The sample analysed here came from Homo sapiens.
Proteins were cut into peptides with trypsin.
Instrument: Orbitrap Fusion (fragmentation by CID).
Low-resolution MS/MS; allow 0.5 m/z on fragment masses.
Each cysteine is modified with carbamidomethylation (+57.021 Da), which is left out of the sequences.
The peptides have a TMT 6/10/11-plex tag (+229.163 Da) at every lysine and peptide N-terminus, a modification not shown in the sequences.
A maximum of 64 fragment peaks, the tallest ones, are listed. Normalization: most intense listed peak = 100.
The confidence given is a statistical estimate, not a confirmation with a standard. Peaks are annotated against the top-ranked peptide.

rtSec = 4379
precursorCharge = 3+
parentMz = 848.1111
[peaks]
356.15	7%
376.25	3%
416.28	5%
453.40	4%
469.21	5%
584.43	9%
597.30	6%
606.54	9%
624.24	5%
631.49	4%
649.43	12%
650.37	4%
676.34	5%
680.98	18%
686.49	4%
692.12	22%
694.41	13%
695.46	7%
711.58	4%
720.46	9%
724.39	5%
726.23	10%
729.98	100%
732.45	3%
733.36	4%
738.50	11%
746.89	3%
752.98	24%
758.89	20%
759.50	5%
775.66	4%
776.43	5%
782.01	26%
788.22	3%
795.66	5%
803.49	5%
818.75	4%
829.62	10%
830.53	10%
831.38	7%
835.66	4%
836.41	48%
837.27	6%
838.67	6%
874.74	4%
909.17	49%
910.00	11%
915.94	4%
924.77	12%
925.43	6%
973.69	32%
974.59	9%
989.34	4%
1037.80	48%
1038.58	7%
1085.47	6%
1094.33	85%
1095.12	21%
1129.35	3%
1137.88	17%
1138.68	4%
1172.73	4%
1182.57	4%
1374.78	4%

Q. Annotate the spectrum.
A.
  356.15 y3
  469.21 y4
  597.30 y5
  726.23 y6
  1182.57 y10
  803.49 b3
  680.98 b8²⁺
  738.50 b9²⁺
  795.66 b10²⁺
  909.17 b12²⁺
  973.69 b13²⁺
  1037.80 b14²⁺
  1094.33 b15²⁺
  1137.88 b16²⁺
  775.66 a3

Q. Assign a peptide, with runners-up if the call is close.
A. SKELTTEIDNNIEQISSY
Probability correct: 99%